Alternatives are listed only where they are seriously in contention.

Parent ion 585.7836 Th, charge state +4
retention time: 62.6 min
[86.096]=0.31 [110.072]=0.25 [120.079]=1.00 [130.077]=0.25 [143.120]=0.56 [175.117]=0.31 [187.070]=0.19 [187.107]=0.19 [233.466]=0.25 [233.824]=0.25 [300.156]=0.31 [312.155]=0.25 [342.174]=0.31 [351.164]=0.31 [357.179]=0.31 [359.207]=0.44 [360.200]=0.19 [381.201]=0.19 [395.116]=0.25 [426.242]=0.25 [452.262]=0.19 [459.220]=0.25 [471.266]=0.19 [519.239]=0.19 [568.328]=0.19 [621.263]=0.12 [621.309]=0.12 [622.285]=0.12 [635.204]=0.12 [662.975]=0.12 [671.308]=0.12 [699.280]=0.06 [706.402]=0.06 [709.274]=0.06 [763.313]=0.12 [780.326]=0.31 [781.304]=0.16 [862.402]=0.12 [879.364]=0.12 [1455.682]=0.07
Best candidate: AVEGLVLGFFNQGEVC[+57.0215]TC[+57.0215]PSR, probability 90%
Theoretical neutral mass: 2339.1038 Da | Error: +0.6 ppm | Share of listed intensity explained: 48% | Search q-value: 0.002 | Measured neutral mass: 2339.105 Da | Order not fixed by the main ion series: A1-E3, L5-V15, C16-T17, P19-S20
Peaks accounted for:
ion	m/z
Imm-L/I	86.096
Imm-F	120.079
a2	143.120
y1	175.117
int(EG)	187.070
b3	300.156
y3-NH3	342.174
b4	357.179
y3	359.207
b5-H2O	452.262
y4	519.239
y6	780.326

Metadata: Phosphoproteomic-style LC-MS/MS runs of what is probably Klebsiella pneumoniae, with peptides enriched by hydroxy acid-modified metal oxide chromatography (HAMMOC). Runs include enriched samples, a precipitate fraction and a magA-labelled sample set, each in duplicate. Protease used: trypsin.